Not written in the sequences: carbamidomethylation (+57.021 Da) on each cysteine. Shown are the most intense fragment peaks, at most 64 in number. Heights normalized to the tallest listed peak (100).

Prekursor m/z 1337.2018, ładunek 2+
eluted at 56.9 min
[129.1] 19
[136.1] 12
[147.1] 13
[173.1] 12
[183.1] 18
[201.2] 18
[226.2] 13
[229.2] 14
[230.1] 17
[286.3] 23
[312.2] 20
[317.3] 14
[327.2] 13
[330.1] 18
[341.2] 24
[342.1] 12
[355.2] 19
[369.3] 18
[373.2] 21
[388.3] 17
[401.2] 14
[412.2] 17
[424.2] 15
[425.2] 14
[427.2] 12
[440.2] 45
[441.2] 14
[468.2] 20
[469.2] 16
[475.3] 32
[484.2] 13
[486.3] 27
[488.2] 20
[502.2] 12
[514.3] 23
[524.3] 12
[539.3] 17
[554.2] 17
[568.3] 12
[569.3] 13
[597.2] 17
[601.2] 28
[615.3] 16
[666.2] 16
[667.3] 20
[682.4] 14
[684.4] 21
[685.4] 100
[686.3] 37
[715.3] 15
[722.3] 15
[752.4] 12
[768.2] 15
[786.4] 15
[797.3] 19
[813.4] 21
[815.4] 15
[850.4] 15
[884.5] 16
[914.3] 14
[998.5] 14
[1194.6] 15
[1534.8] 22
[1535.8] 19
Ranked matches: {"LSLGDLDTLM[Oxidation]PQDM[Oxidation]INAKPISAAVK": 0.90}
PTMs: oxidation on M10 and oxidation on M14
Elemental formula: C115H197N29O39S2
Calculated monoisotopic mass: 2672.3765 Da
Intensity explained: 37%
Bond coverage: 11 of 24
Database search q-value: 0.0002
Protein match: DNA-directed RNA polymerase subunit beta (rpoB, P0A8V4)
Position in protein: 479-503
Species: Escherichia coli
Observed mass: 2672.389 Da
Peaks accounted for: 129.1 -> y1-H2O; 147.1 -> y1; 173.1 -> a2; 183.1 -> b2-H2O; 201.2 -> b2; 229.2 -> y2-NH3; 286.3 -> a3; 317.3 -> y3; 388.3 -> y4; 468.2 -> b5-H2O; 475.3 -> y5; 486.3 -> b5; 685.4 -> y7; 686.3 -> y7+i; 797.3 -> b8-H2O; 813.4 -> y8; 815.4 -> b8; 884.5 -> y9; 998.5 -> y10

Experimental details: The sample comes from Escherichia coli. Experimental condition: material: cell pellet; medium: Mueller-Hinton II broth; time: overnight culture. The proteins had been digested by trypsin. Recorded with HCD fragmentation (instrument: Orbitrap Fusion Lumos). Fragments were measured at unit resolution, so match them within 0.5 m/z.